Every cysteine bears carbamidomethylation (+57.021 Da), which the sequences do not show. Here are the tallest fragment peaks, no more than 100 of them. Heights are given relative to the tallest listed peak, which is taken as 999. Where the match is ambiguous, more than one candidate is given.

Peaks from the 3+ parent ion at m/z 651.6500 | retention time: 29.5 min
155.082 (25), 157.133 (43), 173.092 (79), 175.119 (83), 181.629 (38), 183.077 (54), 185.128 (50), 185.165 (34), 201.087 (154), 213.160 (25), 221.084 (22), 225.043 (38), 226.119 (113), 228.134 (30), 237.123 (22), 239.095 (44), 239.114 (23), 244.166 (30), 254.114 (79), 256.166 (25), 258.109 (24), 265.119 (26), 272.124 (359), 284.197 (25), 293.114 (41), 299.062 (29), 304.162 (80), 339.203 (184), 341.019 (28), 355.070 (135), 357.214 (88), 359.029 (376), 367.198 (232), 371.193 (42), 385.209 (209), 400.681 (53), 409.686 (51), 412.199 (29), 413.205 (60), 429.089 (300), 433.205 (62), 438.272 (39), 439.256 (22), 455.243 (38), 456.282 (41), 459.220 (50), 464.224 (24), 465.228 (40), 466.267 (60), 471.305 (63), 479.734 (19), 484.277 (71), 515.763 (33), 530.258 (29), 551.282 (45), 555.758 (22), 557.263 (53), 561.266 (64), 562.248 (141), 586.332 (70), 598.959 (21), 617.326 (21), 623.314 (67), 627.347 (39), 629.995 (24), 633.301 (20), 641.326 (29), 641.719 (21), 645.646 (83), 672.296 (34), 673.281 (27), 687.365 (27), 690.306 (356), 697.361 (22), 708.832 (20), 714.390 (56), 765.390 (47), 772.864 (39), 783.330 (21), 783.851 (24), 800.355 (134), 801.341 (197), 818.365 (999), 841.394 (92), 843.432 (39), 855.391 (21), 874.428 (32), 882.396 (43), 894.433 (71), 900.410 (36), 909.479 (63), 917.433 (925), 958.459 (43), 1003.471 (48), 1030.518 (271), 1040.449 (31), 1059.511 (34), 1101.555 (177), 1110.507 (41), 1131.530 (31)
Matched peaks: 244.17: y2 +PK, 471.31: y4 +AR, 586.33: y5 +D, 714.39: y6 +Q, 843.43: y7 +E, 958.46: y8 +D, 479.73: y8 2+, 1059.51: y9 +T, 530.26: y9 2+, 708.83: y12 2+ +DLE, 772.86: y13 2+ +Q, 841.39: y14 2+ +H, 561.27: y14 3+, 598.96: y15 3+ +L, 765.39: b7, 894.43: b8 +E, 1110.51: b10 +TD, 555.76: b10 2+, 855.39: b15 2+, 697.36: y6-NH3, 645.65: precursor-H2O 3+
First choice: ASLHQDLETDEQDARPK (prob. 0.90)
Modified residues: none; Monoisotopic mass: 1951.9235 Da; Mass error: +2.4 ppm; Cleavages seen: 12 of 16; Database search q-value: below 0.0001; Residues the ladder does not order: A1-S2, D6-L7, A14-R15, P16-K17
Another precursor seems to contribute: EAALVQQEEER, charge 2, m/z 651.32; its peaks: 175.12: y1, 201.09: b2, 272.12: b3, 304.16: y2, 385.21: b4, 433.21: y3, 484.28: b5, 562.25: y4, 690.31: y5, 818.37: y6, 917.43: y7, 1030.52: y8, 1101.56: y9

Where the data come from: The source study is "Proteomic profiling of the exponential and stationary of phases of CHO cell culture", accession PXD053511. The sample derives from Cricetulus griseus. Sample conditions: strain: CHO-K1GS (non-antibody producing); material: cell pellet; medium: CD FortiCHO with 4 mM L-glutamine; treatment: cycloheximide before harvest; dose: 100 µg/ml for 5 min; time: 96 h (exponential phase). Digested with trypsin. Spectra from Orbitrap Eclipse, fragmentation method HCD.